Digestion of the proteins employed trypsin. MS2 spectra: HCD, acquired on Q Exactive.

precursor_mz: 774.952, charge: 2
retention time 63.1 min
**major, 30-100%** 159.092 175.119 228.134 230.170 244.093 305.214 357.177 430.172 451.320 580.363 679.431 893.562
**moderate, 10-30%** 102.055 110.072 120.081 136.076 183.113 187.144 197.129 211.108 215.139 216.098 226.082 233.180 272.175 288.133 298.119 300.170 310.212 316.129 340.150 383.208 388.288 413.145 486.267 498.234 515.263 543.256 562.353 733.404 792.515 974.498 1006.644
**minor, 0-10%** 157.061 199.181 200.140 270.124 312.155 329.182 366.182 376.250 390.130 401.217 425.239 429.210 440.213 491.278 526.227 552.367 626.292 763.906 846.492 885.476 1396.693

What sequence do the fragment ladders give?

The precursor m/z of 774.952 at charge 2+ translates to a neutral mass of 1547.889 Da.

y ladder from the C-terminus, baseline water + proton = 19.018:
y1 451.320: +432.302 = K(+304.21)
y2 580.363: +129.043 = E
y3 679.431: +99.068 = V
y4 792.515: +113.084 = L/I
y5 893.562: +101.047 = T
y6 1006.644: +113.082 = L/I
Subtract the last y ion from the whole peptide (MH+): 542.25 = an unassigned stretch

From the N-terminus, the b series, with one proton (1.007) as its origin:
b2 228.134: +227.127 = possibly A + R, or L/I + N, or Q + V (order not shown)
b3 357.177: +129.043 = E
b4 543.256: +186.079 = W

Result: [227.127]EWLTLVEK(+304.21), incomplete where a mass is shown. Read L as L or I.

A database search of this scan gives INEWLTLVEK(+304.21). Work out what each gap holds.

IN accounts for the 227.127 gap (calc. 227.127).
Calculated mass 1547.888 Da; observed 1547.889 Da.

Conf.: 0.99
Peak assignments: y2 = 580.36 | y1 = 451.32 | y3 = 679.43 | b2 = 228.13 | b3 = 357.18 | int NE = 244.09 | W immonium = 159.09 | int NEW = 430.17 | y5 = 893.56 | whole tag = 305.21 | y4 = 792.52 | int LT = 215.14 | int WLT-H2O = 383.21 | int WL-CO = 272.18 | int NE-H2O = 226.08 | b3-NH3 = 340.15 | b4 = 543.26 | y2-H2O = 562.35 | int WL = 300.17 | E immonium = 102.06 | int EW = 316.13 | int LT-CO = 187.14 | b2-NH3 = 211.11 | int EW-H2O = 298.12 | int NE-CO = 216.10 | int EW-CO = 288.13 | y6 = 1006.64 | int LT-H2O = 197.13 | a4 = 515.26 | a3 = 329.18 | int WLT = 401.22 | int EWL = 429.21 | b4-NH3 = 526.23 | a2 = 200.14